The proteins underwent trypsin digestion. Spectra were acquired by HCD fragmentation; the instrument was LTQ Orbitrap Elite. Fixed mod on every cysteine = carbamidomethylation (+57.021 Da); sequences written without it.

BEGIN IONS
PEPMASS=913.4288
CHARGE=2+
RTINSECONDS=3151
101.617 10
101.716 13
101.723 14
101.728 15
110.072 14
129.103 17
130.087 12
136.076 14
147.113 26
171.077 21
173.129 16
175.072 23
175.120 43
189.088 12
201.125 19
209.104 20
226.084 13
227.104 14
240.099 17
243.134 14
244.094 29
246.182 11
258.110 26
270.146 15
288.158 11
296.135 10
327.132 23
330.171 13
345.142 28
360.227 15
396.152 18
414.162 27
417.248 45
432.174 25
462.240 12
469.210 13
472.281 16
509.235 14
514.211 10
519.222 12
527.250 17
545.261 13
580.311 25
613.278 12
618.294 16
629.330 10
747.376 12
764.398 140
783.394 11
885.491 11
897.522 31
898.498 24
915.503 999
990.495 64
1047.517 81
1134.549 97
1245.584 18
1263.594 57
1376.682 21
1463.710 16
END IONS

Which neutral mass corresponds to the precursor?
1824.843 Da, where the mass equals 2 times (m/z − 1.00728).

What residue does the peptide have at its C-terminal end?
K, lysine.

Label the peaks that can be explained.
y1	147.11
y2	246.18
y3	360.23
y4	417.25
y5	580.31
y7	764.40
y9	990.50
y10	1047.52
y11	1134.55
y12	1263.59
y13	1376.68
y14	1463.71
b2	175.07
y1-18	129.10
y1-17	130.09
y7-17	747.38
y12-18	1245.58
b3-18	244.09
b4-18	345.14
b5-18	432.17
b6-18	545.26
PSYGN internal	519.22
PSYGNV internal	618.29
imm(Y)	136.08

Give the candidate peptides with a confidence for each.
SSSTSLESGPEPSYGNVK [0.99]